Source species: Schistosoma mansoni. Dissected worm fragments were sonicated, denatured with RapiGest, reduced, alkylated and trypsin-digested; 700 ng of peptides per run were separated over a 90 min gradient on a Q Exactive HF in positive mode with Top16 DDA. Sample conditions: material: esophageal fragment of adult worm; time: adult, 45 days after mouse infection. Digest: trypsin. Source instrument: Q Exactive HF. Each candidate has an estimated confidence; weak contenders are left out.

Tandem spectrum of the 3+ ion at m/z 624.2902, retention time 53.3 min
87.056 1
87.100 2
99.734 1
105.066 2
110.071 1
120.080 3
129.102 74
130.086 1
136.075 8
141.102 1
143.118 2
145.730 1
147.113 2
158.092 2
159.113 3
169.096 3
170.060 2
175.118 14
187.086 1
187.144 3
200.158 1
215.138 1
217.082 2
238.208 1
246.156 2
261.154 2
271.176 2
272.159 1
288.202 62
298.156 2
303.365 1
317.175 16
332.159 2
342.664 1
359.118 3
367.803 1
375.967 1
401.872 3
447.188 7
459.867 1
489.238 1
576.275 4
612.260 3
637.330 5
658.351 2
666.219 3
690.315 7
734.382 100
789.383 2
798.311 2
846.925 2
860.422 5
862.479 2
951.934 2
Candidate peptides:
- SC[+57.0215]DGTYILTAVNSGGEAR, 90%
Modified residues: carbamidomethylation on C2
Molecular formula: C76H123N23O30S
Monoisotopic mass: 1869.8527 Da
Mass error: -2.1 ppm
Matched intensity: 13%
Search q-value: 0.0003
Protein: Titin (A0A5K4F423)
Protein's organism: Schistosoma mansoni
Neutral mass: 1869.849 Da
Fragment annotation: 175.118 -> y1 | 246.156 -> y2 | 489.238 -> y5 | 576.275 -> y6 | 690.315 -> y7 | 789.383 -> y8 | 860.422 -> y9 | 158.092 -> y1-NH3 | 666.219 -> b6-H2O | 87.056 -> imm(N) | 136.075 -> imm(Y)